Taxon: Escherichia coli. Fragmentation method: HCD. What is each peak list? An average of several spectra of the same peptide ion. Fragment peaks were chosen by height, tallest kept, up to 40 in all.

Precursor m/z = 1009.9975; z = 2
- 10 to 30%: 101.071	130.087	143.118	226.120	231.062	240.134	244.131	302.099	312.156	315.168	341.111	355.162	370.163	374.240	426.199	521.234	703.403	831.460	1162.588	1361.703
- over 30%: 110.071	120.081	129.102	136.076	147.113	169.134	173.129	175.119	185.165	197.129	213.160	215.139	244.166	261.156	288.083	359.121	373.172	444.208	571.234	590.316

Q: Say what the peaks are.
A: 147.113: y1 +K | 261.156: y2 +N | 374.240: y3 +I | 590.316: y5 +SE | 703.403: y6 +L | 831.460: y8 +GA | 1162.588: y11 +TTE | 1361.703: y13 +AQ | 302.099: b3 +AN(deam)D | 359.121: b4 +G | 129.102: y1-H2O | 130.087: y1-NH3 | 244.131: y2-NH3 | 341.111: b4-H2O | 288.083: int. N(deam)DG | 373.172: int. DGIS | 444.208: int. SEIN | 101.071: Imm-Q

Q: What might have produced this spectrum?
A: AN(deam)DGISVAQTTEGALSEINK [99%]

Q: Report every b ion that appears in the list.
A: b3 and b4.

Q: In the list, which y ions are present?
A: y1, y2, y3, y5, y6, y8, y11 and y13.

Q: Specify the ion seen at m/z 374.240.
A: Peak at m/z 374.240, assigned y3: the last 3 residues (INK), charge 1+.